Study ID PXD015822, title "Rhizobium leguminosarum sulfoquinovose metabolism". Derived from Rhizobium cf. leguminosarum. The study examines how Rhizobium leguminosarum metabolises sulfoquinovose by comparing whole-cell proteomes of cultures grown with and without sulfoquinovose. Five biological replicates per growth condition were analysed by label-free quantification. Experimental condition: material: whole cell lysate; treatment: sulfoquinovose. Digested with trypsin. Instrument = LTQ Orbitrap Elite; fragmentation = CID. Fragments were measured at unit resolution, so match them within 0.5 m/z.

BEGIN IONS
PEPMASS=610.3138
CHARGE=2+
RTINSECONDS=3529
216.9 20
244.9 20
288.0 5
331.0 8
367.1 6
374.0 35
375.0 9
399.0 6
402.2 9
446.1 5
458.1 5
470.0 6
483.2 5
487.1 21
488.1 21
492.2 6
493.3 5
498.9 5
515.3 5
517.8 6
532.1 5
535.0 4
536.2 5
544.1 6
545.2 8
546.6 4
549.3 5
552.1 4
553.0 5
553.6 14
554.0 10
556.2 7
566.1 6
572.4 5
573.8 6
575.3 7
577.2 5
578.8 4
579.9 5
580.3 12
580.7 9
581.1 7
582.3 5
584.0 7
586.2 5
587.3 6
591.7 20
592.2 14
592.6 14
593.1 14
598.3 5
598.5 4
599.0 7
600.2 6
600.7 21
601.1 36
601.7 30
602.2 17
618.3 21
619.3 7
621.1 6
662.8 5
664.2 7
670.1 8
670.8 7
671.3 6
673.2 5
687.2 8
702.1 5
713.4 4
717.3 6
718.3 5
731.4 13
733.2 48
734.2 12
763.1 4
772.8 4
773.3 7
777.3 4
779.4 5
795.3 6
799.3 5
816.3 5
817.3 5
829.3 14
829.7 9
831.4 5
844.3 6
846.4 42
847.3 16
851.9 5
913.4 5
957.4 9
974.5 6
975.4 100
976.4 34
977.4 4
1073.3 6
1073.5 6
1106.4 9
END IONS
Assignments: 618.3 -> y6, 733.2 -> y7, 846.4 -> y8, 975.4 -> y9, 488.1 -> y9^2, 1106.4 -> y10, 553.6 -> y10^2, 244.9 -> b2, 374.0 -> b3, 487.1 -> b4, 1073.5 -> b10, 544.1 -> y5-NH3, 829.3 -> y8-NH3, 957.4 -> y9-H2O, 216.9 -> a2, 601.1 -> prec-H2O^2, 375.0 -> b3+i, 619.3 -> y6+i, 734.2 -> y7+i, 847.3 -> y8+i, 976.4 -> y9+i
Best hit: IMEIDGSDIVK
Chance of being right: 99%
PTMs: none | Chemical formula: C52H90N12O19S | Theoretical neutral mass: 1218.6166 Da | Error: -2.9 ppm | Explained intensity: 47% | Backbone bonds with an ion: 6 of 10 | Observed mass: 1218.613 Da | Residues whose order the peaks leave open: G6-V10